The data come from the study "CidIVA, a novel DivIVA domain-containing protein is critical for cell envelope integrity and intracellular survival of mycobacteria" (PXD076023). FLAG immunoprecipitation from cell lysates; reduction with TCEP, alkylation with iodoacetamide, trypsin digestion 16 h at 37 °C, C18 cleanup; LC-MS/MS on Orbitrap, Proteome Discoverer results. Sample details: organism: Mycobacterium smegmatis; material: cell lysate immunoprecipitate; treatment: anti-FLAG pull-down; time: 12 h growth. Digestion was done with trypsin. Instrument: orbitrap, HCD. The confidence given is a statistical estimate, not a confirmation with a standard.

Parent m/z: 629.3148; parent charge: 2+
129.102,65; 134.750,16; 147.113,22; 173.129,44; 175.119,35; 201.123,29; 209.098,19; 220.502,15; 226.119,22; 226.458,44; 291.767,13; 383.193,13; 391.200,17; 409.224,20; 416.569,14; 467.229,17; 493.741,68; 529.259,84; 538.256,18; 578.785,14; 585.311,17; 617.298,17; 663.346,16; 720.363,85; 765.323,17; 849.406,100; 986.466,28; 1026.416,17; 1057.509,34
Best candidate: TVAHEGPVYER
Reliability: 99%
Molecular formula: C55H84N16O18; Monoisotopic mass: 1256.6149 Da; Precursor error: +0.1 ppm; Bond coverage: 8 of 10; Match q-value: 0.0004; Stretches of unproven order: P7-V8, Y9-E10
Peak identities: {"173.129": "a_2", "175.119": "y_1", "201.123": "b_2", "383.193": "internal-EGPV", "409.224": "b_4", "467.229": "y_3", "493.741": "y_8^2", "529.259": "y_9^2", "538.256": "b_5", "578.785": "y_10^2", "663.346": "y_5", "720.363": "y_6", "849.406": "y_7", "986.466": "y_8", "1057.509": "y_9"}